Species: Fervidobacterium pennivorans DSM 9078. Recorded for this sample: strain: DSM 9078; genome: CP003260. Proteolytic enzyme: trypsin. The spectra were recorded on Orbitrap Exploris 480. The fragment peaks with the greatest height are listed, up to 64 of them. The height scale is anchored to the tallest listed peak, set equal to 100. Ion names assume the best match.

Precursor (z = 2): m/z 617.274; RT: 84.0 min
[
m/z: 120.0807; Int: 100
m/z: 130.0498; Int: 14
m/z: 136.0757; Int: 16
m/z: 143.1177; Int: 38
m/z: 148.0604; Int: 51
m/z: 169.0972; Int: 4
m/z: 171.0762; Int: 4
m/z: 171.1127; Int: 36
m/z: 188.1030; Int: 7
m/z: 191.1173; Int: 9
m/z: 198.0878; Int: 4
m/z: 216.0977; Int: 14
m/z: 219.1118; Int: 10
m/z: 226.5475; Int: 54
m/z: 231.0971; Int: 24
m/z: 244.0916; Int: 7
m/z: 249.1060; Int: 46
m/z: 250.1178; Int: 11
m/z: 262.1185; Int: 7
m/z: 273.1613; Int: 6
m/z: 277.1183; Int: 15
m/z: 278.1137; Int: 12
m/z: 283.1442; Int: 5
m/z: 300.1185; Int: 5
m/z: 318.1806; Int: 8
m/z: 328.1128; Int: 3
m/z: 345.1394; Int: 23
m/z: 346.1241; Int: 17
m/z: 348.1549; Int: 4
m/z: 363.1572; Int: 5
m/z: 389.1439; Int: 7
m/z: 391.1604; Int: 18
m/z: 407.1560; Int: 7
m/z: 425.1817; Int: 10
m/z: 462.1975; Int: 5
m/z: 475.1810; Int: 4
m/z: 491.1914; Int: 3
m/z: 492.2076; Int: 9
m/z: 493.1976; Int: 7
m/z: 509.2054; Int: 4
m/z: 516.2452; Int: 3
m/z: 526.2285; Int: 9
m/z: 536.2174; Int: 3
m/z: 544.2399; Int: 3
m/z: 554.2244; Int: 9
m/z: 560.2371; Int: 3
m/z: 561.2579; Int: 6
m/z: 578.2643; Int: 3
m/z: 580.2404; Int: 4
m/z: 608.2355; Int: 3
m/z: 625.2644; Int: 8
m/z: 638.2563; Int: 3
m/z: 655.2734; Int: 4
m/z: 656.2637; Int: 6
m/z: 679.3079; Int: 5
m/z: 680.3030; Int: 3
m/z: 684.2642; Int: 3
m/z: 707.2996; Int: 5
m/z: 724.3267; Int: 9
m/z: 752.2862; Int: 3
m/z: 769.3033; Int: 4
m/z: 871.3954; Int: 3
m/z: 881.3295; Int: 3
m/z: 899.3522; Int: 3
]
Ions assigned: [(120.0807, "imm. F"), (130.0498, "y1-H2O"), (136.0757, "imm. Y"), (143.1177, "a2"), (148.0604, "y1"), (171.1127, "b2"), (188.1030, "NT-CO internal"), (191.1173, "AF-CO internal"), (198.0878, "NT-H2O internal"), (216.0977, "NT internal"), (219.1118, "AF internal"), (231.0971, "y2-H2O"), (244.0916, "EN internal"), (249.1060, "y2"), (250.1178, "NY-CO internal"), (262.1185, "FN internal"), (277.1183, "FE internal"), (278.1137, "NY internal"), (318.1806, "b3"), (345.1394, "y3-H2O"), (346.1241, "y3-NH3"), (348.1549, "AFE internal"), (389.1439, "ENY-H2O internal"), (391.1604, "FEN internal"), (407.1560, "ENY internal"), (425.1817, "NYF internal"), (462.1975, "AFEN internal"), (492.2076, "y4-H2O"), (493.1976, "y4-NH3"), (526.2285, "YFNT internal"), (544.2399, "b5-NH3"), (554.2244, "FENY internal"), (561.2579, "b5"), (655.2734, "y5-H2O"), (656.2637, "y5-NH3"), (707.2996, "b6-NH3"), (724.3267, "b6"), (769.3033, "y6-H2O"), (871.3954, "b7"), (899.3522, "y7-NH3")]
Top hit: VAFENYFNTE, almost certain, 99%
Molecular formula: C57H76N12O19
Monoisotopic mass: 1232.5350 Da
Bonds covered: 7 of 9
From protein: Prepilin-type N-terminal cleavage/methylation domain-containing protein (Ferpe_0619, H9UB55)
Protein positions: 49-58
Protein's organism: Fervidobacterium pennivorans
Cleavage: one end was not made by the enzyme
Stretches of unproven order: V1-A2, E4-N5